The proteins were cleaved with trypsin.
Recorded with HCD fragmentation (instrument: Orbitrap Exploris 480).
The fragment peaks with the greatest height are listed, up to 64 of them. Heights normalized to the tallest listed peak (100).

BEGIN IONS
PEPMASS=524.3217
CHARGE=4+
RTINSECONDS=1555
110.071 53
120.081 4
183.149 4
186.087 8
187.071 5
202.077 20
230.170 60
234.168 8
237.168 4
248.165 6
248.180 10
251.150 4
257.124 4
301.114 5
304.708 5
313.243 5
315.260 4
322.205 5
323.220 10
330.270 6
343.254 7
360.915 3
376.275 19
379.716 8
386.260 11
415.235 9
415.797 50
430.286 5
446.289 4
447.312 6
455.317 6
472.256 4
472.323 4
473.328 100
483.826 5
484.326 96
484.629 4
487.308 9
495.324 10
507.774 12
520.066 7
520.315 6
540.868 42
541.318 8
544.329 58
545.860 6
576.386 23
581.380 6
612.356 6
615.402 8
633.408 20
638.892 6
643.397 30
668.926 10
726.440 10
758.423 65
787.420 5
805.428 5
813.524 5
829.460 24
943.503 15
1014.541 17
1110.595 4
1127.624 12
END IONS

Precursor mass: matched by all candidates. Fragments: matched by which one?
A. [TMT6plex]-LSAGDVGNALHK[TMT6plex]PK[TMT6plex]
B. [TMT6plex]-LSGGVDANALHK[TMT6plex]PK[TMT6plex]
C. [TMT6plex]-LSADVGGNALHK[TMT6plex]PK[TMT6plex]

B, sequence [TMT6plex]-LSGGVDANALHK[TMT6plex]PK[TMT6plex]. How many b and y ions match? 17 for A, 25 for B and 17 for C.

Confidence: near certain, 99%
Marked peaks:
- y1 +K[TMT6plex], 376.275
- y2 +P, 473.328
- y2²⁺, 237.168
- y3²⁺ +K[TMT6plex], 415.797
- y4²⁺ +H, 484.326
- y4³⁺, 323.220
- y5²⁺ +L, 540.868
- y5³⁺, 360.915
- y6²⁺ +A, 576.386
- y7²⁺ +N, 633.408
- y8²⁺ +A, 668.926
- y8³⁺, 446.289
- y9²⁺ +D, 726.440
- y9³⁺, 484.629
- b1 +[TMT6plex]-L, 343.254
- b2 +S, 430.286
- b3 +G, 487.308
- b4 +G, 544.329
- b5 +V, 643.397
- b6 +D, 758.423
- b7 +A, 829.460
- b8 +N, 943.503
- b9 +A, 1014.541
- b10 +L, 1127.624
- b12³⁺ +HK[TMT6plex], 541.318
- y2-H2O, 455.317
- b10-NH3, 1110.595
- a1, 315.260
- a5, 615.402
- precursor-NH3⁴⁺, 520.066
- internal AN, 186.087
- internal DA, 187.071
- internal LH, 251.150
- internal ANA, 257.124
- internal DAN, 301.114
- internal HK[TMT6plex], 495.324
- imm. H, 110.071
- tag ion, 230.170
- precursor-NH3⁴⁺ 13C, 520.315